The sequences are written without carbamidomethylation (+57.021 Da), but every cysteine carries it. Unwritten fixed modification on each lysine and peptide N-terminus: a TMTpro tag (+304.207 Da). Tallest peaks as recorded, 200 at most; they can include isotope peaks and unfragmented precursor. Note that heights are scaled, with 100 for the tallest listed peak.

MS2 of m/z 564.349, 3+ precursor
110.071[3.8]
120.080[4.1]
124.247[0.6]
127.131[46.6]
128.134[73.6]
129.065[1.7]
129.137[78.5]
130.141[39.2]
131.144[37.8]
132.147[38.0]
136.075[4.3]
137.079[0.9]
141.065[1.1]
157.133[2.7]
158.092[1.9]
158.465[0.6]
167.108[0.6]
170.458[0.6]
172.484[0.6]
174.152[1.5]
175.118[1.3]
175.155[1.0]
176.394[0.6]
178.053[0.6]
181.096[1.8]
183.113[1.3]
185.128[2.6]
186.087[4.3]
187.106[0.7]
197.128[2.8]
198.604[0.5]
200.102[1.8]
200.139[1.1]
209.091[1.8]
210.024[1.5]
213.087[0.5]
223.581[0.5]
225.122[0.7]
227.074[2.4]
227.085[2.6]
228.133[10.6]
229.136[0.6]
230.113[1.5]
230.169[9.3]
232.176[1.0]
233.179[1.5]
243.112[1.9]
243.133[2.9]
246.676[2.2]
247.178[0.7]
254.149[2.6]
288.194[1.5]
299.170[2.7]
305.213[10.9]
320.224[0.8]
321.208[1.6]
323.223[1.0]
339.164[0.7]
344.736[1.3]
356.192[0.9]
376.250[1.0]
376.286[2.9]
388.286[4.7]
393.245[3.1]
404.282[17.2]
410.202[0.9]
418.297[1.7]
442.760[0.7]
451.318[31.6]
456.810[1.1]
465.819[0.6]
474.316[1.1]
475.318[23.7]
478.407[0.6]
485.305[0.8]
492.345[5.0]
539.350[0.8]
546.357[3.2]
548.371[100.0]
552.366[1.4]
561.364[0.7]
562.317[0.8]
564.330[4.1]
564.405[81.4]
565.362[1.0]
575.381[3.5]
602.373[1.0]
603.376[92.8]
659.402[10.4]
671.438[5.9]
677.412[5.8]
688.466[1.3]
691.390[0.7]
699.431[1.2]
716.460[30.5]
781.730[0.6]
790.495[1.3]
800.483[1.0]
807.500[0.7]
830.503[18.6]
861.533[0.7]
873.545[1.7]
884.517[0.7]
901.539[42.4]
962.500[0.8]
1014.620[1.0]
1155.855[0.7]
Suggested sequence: VAQINALEPK [near certain, 99%]
Modifications: only the fixed ones
Intensity explained: 79%
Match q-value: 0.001
Precursor neutral mass: 1690.025 Da
Residues whose order the peaks leave open: none
Peak labels: 548.37 y(2)+, 603.38 b(3)+, 129.14 tag reporter, 128.13 tag reporter, 127.13 tag reporter, 901.54 b(6)+, 130.14 tag reporter, 132.15 tag reporter, 131.14 tag reporter, 451.32 y(1)+, 716.46 b(4)+, 475.32 b(2)+, 830.50 b(5)+, 404.28 b(1)+, 305.21 cleaved tag, 228.13 internal-IN, 659.40 y(3)-H2O+, 677.41 y(3)+, 186.09 internal-NA, 575.38 a(3)+, 243.13 internal-LE, 376.29 a(1)+, 157.13 internal-AL-CO, 299.17 internal-INA, 185.13 internal-AL, 158.09 internal-NA-CO, 200.10 internal-AQ, 873.55 a(6)+, 790.50 y(4)+, 688.47 a(4)+, 699.43 b(4)-NH3+, 200.14 internal-IN-CO, 1014.62 b(7)+, 356.19 internal-QIN, 861.53 y(5)+, 884.52 b(6)-NH3+, 225.12 internal-LE-H2O, 229.14 internal-IN isotope

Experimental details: Protease used: trypsin. The measurements were made on Orbitrap Exploris 480. Fragments with a clear isotope pattern were recalculated as singly charged ions.